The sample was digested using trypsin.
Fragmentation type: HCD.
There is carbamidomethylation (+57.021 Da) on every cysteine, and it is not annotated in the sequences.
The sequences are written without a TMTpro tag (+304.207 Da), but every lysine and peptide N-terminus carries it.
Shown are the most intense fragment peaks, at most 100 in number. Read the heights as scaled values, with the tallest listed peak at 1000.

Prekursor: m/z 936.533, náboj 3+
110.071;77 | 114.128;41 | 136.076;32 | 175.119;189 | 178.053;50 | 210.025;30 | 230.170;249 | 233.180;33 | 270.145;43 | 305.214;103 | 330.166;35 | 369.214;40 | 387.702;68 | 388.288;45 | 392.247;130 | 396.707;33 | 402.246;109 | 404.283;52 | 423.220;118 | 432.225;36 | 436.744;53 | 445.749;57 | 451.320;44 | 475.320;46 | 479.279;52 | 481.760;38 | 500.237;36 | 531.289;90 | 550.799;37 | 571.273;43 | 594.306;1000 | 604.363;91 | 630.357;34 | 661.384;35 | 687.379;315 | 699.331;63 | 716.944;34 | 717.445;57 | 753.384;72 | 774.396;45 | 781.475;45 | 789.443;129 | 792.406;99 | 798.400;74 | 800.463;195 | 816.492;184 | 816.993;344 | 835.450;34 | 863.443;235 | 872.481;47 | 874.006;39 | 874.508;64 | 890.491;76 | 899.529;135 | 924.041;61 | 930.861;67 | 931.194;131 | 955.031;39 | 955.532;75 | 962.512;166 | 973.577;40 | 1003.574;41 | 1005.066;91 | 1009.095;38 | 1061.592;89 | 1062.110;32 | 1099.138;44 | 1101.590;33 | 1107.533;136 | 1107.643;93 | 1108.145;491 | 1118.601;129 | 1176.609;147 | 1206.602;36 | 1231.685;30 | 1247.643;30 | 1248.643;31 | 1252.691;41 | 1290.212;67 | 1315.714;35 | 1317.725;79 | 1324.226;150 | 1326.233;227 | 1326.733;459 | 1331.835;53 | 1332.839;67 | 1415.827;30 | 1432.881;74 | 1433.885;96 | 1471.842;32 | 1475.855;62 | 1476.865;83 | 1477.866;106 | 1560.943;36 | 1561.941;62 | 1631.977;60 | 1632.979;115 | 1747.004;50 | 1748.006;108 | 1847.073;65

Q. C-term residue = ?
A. Residue: arginine (R).

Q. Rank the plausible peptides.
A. SSDPTAVVDAQTKVIGVENLR
Estimated probability: 0.99
Not ruled out: none

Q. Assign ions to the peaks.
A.
  175.119 y1
  270.145 int. PTA
  305.214 tag ion
  369.214 int. PTAV
  392.247 b1
  402.246 y3
  479.279 b2
  531.289 y4
  594.306 b3
  630.357 y5
  687.379 y6
  716.944 y10^2+
  717.445 y10^2+ 13C
  774.396 b5-H2O
  792.406 b5
  800.463 y7
  816.492 y12^2+
  816.993 y12^2+ 13C
  835.450 a6
  863.443 b6
  874.006 y13^2+
  874.508 y13^2+ 13C
  899.529 y8
  930.861 parent-NH3^3+
  931.194 parent-NH3^3+ 13C
  955.031 b13^2+
  955.532 b13^2+ 13C
  962.512 b7
  1099.138 y18-NH3^2+
  1107.643 y18^2+
  1176.609 b9
  1247.643 b10
  1248.643 b10 13C
  1331.835 y9
  1332.839 y9 13C
  1432.881 y10
  1433.885 y10 13C
  1560.943 y11
  1561.941 y11 13C
  1631.977 y12
  1632.979 y12 13C
  1747.004 y13

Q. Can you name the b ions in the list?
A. b1, b2, b3, b5, b6, b7, b9, b10 and b13.